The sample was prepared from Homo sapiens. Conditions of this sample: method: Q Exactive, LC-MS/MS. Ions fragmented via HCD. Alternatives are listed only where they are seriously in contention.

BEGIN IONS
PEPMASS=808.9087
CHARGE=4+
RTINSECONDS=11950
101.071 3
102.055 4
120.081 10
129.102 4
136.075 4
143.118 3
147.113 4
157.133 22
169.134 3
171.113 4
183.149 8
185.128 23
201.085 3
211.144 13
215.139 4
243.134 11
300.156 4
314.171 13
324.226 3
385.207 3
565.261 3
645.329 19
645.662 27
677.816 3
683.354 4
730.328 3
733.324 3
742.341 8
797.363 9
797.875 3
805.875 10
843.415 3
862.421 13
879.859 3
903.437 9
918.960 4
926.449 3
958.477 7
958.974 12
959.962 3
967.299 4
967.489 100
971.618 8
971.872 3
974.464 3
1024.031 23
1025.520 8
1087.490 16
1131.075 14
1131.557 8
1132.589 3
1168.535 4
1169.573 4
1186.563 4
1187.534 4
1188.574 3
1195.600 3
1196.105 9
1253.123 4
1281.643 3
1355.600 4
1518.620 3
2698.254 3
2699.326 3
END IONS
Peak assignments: 147.113 y1 | 926.449 y8 | 677.816 y12^2 | 805.875 y14^2 | 862.421 y15^2 | 918.960 y16^2 | 967.489 y17^2 | 645.329 y17^3 | 1024.031 y18^2 | 1131.075 y20^2 | 1195.600 y21^2 | 185.128 b2 | 314.171 b3 | 385.207 b4 | 843.415 b10 | 1087.490 b12 | 1186.563 b13 | 129.102 y1-H2O | 797.363 y14-NH3^2 | 958.477 y17-H2O^2 | 958.974 y17-NH3^2 | 157.133 a2 | 143.118 internal GL-CO | 171.113 internal GL | 183.149 internal LP-CO | 201.085 internal EA | 211.144 internal LP | 215.139 internal LE-CO | 243.134 internal LE | 300.156 internal GLE | 324.226 internal LPL | 101.071 Q immonium | 102.055 E immonium | 645.662 y17^3+i
ID: ALEAGGSSGLEDVLPLLQQADELHRGDEQGK
Match probability: 99%
Elemental formula: C136H222N40O51; Calculated monoisotopic mass: 3231.6008 Da; Mass error: +1.5 ppm; Share of listed intensity explained: 75%; Organism: Homo sapiens; Order not shown by the fragments: A1-L2, G5-L10, A20-L23, H24-G30